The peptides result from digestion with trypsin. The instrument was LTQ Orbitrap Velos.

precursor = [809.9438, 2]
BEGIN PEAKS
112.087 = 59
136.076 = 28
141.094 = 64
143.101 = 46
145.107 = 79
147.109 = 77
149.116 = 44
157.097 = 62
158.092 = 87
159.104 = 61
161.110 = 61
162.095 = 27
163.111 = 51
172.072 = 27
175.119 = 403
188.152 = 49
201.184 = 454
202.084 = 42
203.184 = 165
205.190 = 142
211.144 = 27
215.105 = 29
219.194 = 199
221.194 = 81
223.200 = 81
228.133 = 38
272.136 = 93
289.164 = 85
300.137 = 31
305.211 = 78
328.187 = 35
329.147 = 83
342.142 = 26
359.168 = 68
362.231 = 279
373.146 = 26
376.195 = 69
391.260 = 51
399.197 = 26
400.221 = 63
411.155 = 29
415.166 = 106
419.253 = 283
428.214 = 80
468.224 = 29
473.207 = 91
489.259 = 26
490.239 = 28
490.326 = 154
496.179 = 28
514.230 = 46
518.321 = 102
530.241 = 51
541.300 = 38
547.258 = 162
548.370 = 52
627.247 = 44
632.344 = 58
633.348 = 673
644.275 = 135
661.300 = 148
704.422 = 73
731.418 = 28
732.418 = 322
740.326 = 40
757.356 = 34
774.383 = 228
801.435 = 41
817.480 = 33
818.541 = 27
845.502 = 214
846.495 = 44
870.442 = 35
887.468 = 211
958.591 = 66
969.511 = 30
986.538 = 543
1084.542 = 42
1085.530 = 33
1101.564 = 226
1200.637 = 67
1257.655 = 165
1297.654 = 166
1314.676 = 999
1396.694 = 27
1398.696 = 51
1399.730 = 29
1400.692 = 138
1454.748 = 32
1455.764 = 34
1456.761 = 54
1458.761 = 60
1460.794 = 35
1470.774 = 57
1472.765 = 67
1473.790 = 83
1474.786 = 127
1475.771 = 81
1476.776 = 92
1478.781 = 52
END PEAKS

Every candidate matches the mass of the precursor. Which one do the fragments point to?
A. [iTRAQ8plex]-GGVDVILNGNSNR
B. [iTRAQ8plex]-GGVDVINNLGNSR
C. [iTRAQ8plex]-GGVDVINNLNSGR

Option A: [iTRAQ8plex]-GGVDVILNGNSNR.

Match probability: 0.99
Annotated peaks:
imm R-NH3	112.087
int(GV)	157.097
y_1-NH3	158.092
int(NG)	172.072
y_1	175.119
int(NS)	202.084
int(LN)	228.133
y_2-NH3	272.136
y_2	289.164
whole tag	305.211
int(DVI)	328.187
y_3-NH3	359.168
b_1	362.231
int(NGNS)	373.146
y_3	376.195
a_2	391.260
int(LNGN)	399.197
b_2	419.253
y_4-NH3	473.207
y_4	490.239
a_3	490.326
b_3	518.321
y_5	547.258
b_4	633.348
y_6-NH3	644.275
y_6	661.300
a_5	704.422
b_5	732.418
y_7-NH3	757.356
y_7	774.383
parent-NH3++	801.435
b_6	845.502
y_8-NH3	870.442
y_8	887.468
b_7	958.591
y_9-NH3	969.511
y_9	986.538
y_10-NH3	1084.542
y_10	1101.564
y_11	1200.637
y_12	1257.655